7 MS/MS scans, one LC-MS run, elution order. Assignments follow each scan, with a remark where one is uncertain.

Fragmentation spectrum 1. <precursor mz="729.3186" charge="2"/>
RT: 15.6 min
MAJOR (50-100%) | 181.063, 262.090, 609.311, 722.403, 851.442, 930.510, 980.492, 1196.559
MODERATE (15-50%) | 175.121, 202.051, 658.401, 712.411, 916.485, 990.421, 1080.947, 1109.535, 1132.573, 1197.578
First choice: NM[Oxidation]SEEEITSM[Oxidation]VR
How sure: 0.90
Matched peaks: y_10 at 1196.559 | y_5 at 609.311 | b_2 at 262.090 | y_8 at 980.492 | y_6 at 722.403 | y_7 at 851.442 | y_1 at 175.121 | y_9 at 1109.535 | y_6-CH4SO at 658.401 | y_8-CH4SO at 916.485

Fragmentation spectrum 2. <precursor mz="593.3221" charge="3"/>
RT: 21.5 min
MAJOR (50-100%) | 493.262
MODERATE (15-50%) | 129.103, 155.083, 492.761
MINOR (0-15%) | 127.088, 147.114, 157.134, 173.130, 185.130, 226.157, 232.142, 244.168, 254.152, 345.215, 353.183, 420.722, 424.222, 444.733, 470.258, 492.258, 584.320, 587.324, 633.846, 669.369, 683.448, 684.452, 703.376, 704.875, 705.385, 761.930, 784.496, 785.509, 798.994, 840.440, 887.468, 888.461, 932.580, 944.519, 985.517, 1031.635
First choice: QQLAAVVEVHIDKDGR
How sure: 0.90
Matched peaks: precursor-H2O 3+ at 587.324 | y_10 2+ at 584.320 | y_2 at 232.142 | y_12 2+ at 669.369 | y_7 at 840.440 | b_3-NH3 at 353.183 | y_13 2+ at 704.875 | y_6 at 703.376 | y_7 2+ at 420.722 | b_4-NH3 at 424.222 | y_11 2+ at 633.846 | y_8 2+ at 470.258

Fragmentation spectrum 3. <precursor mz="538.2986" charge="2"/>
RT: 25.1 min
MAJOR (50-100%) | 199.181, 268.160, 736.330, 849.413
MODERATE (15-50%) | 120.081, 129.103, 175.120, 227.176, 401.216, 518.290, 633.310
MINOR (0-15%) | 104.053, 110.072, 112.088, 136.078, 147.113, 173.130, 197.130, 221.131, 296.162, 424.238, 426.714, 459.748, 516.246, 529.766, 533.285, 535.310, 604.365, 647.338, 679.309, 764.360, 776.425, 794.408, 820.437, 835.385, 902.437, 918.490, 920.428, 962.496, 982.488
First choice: ILLGYDPER
How sure: 0.99
Matched peaks: y_7 at 849.413 | y_6 at 736.330 | a_2 at 199.181 | y_3 at 401.216 | b_2 at 227.176 | y_1 at 175.120 | y_5 at 679.309 | y_8 at 962.496 | imm. Y at 136.078 | y_4 at 516.246 | imm. R-NH3 at 112.088
Probable co-eluting peptide: RFQTVSTFEEITR [z=3] - b_4 at 533.285 | y_5 at 647.338 | y_6 at 794.408 | b_7 at 820.437 | y_8 at 982.488

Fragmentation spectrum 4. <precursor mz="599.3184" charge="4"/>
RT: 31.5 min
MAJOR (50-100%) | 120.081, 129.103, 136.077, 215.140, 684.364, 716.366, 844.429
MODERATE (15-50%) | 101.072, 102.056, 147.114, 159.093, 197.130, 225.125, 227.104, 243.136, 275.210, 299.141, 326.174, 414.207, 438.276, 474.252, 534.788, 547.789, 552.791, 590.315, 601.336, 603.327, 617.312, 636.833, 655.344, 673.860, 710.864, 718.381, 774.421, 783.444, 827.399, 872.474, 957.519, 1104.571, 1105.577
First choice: ELTPEHNKVIEFLQDYYKK
How sure: 0.99
Matched peaks: a_2 at 215.140 | y_16 3+ at 684.364 | imm. Y at 136.077 | y_5 at 716.366 | y_1-H2O at 129.103 | imm. F at 120.081 | y_6 at 844.429 | b_3-H2O at 326.174 | y_6-NH3 at 827.399 | y_1 at 147.114 | y_7 at 957.519 | b_2 at 243.136 | imm. Q at 101.072 | y_4 at 601.336 | y_10 2+ at 673.860 | a_1 at 102.056 | b_2-H2O at 225.125 | internal PE at 227.104 | y_6-NH3 2+ at 414.207 | b_11-H2O 2+ at 636.833 | y_2 at 275.210 | y_8 2+ at 552.791 | y_3 at 438.276 | y_8 isotope at 1105.577 | y_8 at 1104.571 | y_9 2+ at 617.312 | b_12-NH3 2+ at 710.864

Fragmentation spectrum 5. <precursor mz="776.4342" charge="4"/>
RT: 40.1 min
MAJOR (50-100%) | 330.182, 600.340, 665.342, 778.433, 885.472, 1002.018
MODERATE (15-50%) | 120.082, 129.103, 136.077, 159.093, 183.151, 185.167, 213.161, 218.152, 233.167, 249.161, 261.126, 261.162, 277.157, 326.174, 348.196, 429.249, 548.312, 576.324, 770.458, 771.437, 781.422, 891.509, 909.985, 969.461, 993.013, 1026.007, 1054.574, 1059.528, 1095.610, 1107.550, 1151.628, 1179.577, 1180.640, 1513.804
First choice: IFSVPVGDAVTGRVIDPLGNPIDGLGPVEAK
How sure: 0.60
Other possibilities: another sequence or form (0.40)
Matched peaks: y_9 at 885.472 | b_3-H2O at 330.182 | y_6 at 600.340 | imm. F at 120.082 | y_8 at 770.458 | y_11 at 1095.610 | b_4-H2O at 429.249 | b_2 at 261.162 | y_11 2+ at 548.312 | a_2 at 233.167 | b_3 at 348.196 | internal IDP at 326.174 | y_1-H2O at 129.103 | y_2 at 218.152

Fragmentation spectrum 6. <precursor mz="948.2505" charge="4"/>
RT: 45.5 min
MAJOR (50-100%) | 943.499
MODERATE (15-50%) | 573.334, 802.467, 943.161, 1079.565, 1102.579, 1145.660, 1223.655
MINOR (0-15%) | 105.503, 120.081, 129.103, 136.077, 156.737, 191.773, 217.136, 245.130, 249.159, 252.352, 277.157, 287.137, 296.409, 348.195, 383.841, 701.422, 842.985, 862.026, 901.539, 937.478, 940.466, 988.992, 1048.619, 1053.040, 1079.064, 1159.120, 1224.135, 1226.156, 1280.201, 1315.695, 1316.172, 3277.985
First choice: LYAVAGQEVKKDQLLAEWDPFNEPFVTDVAGVIK
How sure: 0.60
Other possibilities: another sequence or form (0.40)
Matched peaks: b_19 2+ at 1079.565 | y_11 at 1145.660 | y_11 2+ at 573.334 | y_8 at 802.467 | imm. Y at 136.077 | y_9 at 901.539 | b_2 at 277.157 | imm. F at 120.081 | b_3 at 348.195 | a_2 at 249.159 | y_1-H2O at 129.103 | y_7 at 701.422

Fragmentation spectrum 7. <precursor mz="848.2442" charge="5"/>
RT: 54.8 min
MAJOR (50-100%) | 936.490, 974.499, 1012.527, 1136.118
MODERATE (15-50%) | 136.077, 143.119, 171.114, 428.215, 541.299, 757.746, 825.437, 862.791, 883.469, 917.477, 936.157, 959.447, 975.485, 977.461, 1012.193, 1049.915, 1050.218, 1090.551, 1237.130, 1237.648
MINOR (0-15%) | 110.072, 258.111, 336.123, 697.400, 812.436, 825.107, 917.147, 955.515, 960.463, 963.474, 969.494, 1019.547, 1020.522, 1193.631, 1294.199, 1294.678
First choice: AVEQLYDSALLLDGYLSDPHQMVARINDLLADASALHAK
How sure: 0.90
Matched peaks: y_28 3+ isotope at 1012.527 | y_26 3+ isotope at 936.490 | y_27 3+ at 974.499 | y_21 2+ at 1136.118 | y_28 3+ at 1012.193 | y_21 3+ at 757.746 | y_26 3+ at 936.157 | y_23 3+ isotope at 825.437 | b_10 at 1090.551 | y_24 3+ at 862.791 | y_25 3+ isotope at 917.477 | y_23 2+ at 1237.130 | b_9 at 977.461 | imm. Y at 136.077 | b_2 at 171.114 | a_2 at 143.119 | y_9 at 883.469 | b_9-H2O at 959.447 | b_5 at 541.299 | b_4 at 428.215 | y_7 at 697.400 | internal DGY at 336.123 | internal EQ at 258.111 | y_25 3+ at 917.147 | y_23 3+ at 825.107 | y_22 2+ at 1193.631 | y_8 at 812.436 | imm. H at 110.072

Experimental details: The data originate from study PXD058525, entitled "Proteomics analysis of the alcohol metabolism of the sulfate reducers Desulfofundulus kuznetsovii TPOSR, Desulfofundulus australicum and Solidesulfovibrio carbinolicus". Experimental condition: material: cells; genotype: wild type; treatment: electron donor: ethanol; dose: 20 mM; medium: sulfate basal medium with cobalt and vitamin B12; time: mid-exponential phase. The peptides result from digestion with trypsin. Acquisition: HCD on Orbitrap Exploris 480.